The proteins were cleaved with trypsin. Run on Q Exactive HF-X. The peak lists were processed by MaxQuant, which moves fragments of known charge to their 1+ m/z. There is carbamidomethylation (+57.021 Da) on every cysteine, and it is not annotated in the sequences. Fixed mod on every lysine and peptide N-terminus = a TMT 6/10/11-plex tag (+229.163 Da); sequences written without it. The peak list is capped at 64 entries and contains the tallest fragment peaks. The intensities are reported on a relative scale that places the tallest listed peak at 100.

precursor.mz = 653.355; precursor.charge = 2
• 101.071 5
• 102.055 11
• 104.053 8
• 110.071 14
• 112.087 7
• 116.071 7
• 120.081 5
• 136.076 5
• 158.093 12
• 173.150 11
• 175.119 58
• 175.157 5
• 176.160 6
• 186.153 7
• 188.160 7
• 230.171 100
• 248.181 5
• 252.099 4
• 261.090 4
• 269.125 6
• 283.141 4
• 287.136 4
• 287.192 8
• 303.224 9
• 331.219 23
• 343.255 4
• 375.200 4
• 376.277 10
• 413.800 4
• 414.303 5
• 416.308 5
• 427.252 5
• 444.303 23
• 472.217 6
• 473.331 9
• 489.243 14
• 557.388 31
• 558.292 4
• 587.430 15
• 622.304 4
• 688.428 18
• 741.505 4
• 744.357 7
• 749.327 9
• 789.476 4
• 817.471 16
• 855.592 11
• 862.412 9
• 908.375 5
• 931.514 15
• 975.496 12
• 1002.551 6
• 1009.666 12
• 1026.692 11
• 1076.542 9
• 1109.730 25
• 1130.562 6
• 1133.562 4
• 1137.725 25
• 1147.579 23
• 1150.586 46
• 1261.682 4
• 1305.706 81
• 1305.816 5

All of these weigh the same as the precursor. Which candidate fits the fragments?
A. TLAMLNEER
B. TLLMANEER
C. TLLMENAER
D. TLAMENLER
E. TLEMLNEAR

The answer is C. Totals of matched b and y ions: 6 for A, 9 for B, 13 for C, 6 for D and 9 for E.

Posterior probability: 99%
Assignments: intact tag = 230.171, precursor = 1305.706, y1 = 175.119, b3 = 557.388, b1 = 331.219, b2 = 444.303, b4 = 688.428, b5 = 817.471, b6 = 931.514, y4 = 489.243, y1-NH3 = 158.093, y8 = 975.496, imm. E = 102.055, y7 = 862.412, a1 = 303.224, y6 = 749.327, imm. M = 104.053, imm. R-NH3 = 112.087, y4-NH3 = 472.217, b7 = 1002.551, a2 = 416.308, y2-NH3 = 287.136, y3 = 375.200, a5 = 789.476